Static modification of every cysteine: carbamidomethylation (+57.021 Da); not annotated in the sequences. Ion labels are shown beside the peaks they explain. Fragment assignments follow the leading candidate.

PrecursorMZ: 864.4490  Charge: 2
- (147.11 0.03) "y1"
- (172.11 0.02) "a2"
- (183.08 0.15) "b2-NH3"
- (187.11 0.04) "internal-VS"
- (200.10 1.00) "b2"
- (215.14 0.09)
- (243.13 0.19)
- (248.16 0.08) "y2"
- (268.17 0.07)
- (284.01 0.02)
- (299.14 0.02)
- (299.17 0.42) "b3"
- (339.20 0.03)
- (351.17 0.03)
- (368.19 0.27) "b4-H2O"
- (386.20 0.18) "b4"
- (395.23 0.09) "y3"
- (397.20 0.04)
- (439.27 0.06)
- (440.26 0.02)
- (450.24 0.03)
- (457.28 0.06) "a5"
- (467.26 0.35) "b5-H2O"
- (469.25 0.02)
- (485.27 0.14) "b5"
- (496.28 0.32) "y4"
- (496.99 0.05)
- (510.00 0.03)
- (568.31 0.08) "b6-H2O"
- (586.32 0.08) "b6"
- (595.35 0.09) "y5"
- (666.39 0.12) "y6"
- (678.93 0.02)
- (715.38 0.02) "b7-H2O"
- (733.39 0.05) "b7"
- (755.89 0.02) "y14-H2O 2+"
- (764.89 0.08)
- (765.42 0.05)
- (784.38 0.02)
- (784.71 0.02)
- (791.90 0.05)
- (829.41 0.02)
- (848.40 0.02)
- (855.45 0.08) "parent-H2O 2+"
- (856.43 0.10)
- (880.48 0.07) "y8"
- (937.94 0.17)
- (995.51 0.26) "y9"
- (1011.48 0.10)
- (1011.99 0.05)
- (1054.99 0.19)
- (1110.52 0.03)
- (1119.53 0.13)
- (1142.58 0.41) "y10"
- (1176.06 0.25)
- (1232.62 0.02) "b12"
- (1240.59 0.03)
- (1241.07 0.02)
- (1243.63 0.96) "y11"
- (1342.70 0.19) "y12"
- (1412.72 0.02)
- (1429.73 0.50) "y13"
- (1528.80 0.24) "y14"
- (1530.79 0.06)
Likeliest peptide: AQVSVTFDDVAVTFTK, probability 99%
Mass error: +3.3 ppm; Bond coverage: 13 of 15; Source protein: Zinc finger protein 264 (ZNF264, O43296); Protein positions: 10-25; Order not shown by the fragments: A1-Q2, D9-V10

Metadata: The sample originates from Homo sapiens. Digestion enzyme: trypsin. Fragmentation method: HCD.